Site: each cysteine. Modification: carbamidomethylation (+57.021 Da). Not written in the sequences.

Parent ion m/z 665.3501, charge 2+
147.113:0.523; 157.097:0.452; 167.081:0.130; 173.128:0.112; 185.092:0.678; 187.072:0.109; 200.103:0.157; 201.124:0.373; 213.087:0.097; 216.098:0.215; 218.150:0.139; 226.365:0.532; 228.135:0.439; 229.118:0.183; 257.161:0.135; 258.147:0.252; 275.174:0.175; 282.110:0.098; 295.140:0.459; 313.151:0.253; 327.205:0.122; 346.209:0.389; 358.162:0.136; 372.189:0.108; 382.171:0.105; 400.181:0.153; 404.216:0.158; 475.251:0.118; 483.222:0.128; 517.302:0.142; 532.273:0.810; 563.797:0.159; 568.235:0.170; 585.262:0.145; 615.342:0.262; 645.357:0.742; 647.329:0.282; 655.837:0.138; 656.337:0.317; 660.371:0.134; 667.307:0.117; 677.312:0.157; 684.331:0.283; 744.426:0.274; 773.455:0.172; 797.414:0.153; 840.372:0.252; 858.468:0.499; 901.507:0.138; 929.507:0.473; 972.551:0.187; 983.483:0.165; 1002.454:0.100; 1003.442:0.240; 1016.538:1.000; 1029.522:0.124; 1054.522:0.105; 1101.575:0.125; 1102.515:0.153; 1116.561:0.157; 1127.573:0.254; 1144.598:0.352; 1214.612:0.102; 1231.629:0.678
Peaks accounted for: 147.11 (y(1) +K), 660.37 (y(5)), 773.46 (y(6) +L), 901.51 (y(7) +Q), 972.55 (y(8) +A), 1101.58 (y(9) +E), 229.12 (b(2) +EV), 358.16 (b(3) +E), 201.12 (a(2)), 656.34 (parent-18^2)
Best candidate: EVEAQLEEVRK (highly likely)
Calculated monoisotopic mass: 1328.6936 Da
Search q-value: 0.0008
Precursor neutral mass: 1328.686 Da

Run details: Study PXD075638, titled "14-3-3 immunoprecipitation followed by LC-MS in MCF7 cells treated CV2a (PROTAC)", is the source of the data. Sampled organism(s): Homo sapiens. Sample conditions: strain: MCF7; material: cells; extract: pan-14-3-3 immunoprecipitation. Protein digestion was performed with trypsin. The peptide ions were fragmented by HCD; the mass spectrometer was Orbitrap Exploris 480.